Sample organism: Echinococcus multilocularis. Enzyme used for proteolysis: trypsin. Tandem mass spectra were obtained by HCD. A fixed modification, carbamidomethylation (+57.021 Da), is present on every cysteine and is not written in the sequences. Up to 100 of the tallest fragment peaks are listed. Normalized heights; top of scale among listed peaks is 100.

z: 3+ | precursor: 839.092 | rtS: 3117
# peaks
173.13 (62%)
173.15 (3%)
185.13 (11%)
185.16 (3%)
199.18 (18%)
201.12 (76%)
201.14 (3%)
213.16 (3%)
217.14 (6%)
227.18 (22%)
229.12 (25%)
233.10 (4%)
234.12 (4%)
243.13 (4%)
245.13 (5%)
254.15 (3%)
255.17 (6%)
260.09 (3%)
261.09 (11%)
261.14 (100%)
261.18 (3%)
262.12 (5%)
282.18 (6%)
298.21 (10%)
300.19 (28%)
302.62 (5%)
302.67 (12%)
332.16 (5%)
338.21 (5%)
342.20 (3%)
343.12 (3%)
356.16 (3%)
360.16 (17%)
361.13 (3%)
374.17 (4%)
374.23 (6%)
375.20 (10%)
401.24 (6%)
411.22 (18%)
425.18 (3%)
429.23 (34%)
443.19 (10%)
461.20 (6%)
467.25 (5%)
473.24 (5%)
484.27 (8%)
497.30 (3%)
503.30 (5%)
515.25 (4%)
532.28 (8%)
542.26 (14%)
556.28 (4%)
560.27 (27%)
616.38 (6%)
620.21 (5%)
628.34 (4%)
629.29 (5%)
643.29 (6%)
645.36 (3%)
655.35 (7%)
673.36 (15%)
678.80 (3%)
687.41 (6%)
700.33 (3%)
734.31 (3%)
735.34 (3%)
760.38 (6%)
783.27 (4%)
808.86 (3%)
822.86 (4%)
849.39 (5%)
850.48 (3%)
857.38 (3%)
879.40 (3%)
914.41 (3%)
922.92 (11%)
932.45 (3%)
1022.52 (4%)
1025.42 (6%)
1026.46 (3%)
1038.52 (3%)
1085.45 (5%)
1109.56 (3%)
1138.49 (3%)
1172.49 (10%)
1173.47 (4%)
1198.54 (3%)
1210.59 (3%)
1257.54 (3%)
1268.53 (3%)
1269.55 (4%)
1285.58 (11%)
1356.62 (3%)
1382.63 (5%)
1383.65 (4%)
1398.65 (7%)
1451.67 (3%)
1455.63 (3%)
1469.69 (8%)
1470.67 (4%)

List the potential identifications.
SLVEMISGDTSGDYKNFLLAILE
P(correct): 99%

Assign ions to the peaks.
261.14 y_2
374.23 y_3
201.12 b_2
300.19 b_3
429.23 b_4
560.27 b_5
673.36 b_6
760.38 b_7
932.45 b_9
1455.63 b_14
849.39 b_16 2+
922.92 b_17 2+
243.13 y_2-H2O
282.18 b_3-H2O
411.22 b_4-H2O
542.26 b_5-H2O
655.35 b_6-H2O
173.13 a_2
401.24 a_4
532.28 a_5
645.36 a_6
185.13 int(LA)
185.16 int(LV-CO)
199.18 int(LL-CO)
213.16 int(LV)
217.14 int(MI-CO)
227.18 int(LL)
229.12 int(VE)
233.10 int(EM-CO)
234.12 int(NF-CO)
245.13 int(MI)
260.09 int(SGD)
261.09 int(EM)
262.12 int(NF)
298.21 int(LLA)
332.16 int(MIS)
342.20 int(LVE)
356.16 int(EMI-H2O)
360.16 int(VEM)
374.17 int(EMI)
375.20 int(NFL)
461.20 int(EMIS)
473.24 int(LVEM)
503.30 int(KNFL)